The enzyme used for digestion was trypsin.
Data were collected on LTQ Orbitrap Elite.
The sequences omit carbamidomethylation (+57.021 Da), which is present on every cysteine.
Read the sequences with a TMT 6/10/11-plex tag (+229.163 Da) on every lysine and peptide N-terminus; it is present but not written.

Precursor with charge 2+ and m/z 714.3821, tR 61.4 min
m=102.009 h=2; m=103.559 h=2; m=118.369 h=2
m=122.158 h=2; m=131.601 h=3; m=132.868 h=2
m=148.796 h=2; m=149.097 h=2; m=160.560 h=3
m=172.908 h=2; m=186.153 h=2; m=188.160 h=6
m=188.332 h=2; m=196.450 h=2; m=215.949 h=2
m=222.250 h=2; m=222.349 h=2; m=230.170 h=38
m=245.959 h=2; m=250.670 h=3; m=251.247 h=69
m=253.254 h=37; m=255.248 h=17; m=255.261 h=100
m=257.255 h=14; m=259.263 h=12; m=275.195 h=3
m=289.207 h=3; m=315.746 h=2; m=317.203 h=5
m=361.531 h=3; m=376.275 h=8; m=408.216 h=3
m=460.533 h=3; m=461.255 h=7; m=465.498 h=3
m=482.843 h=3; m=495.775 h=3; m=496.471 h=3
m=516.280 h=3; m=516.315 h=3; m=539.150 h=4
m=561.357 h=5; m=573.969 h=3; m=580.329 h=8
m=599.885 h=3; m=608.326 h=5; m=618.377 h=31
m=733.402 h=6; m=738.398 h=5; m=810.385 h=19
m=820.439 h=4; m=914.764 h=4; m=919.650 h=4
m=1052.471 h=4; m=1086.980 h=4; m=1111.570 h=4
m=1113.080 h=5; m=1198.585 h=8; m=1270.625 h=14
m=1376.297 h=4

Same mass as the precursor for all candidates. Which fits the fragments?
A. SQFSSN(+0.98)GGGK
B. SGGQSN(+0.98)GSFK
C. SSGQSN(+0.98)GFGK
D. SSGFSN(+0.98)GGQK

D; SSGFSN(+0.98)GGQK. Ion types: b and y; matched: 4 for A, 4 for B, 5 for C and 10 for D.

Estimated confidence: 99%
What each peak is: 230.170 [tag ion], 289.207 [a1], 317.203 [b1], 376.275 [y1], 461.255 [b3], 561.357 [y3], 580.329 [a4], 608.326 [b4], 618.377 [y4], 733.402 [y5], 810.385 [b6], 820.439 [y6], 1111.570 [y9]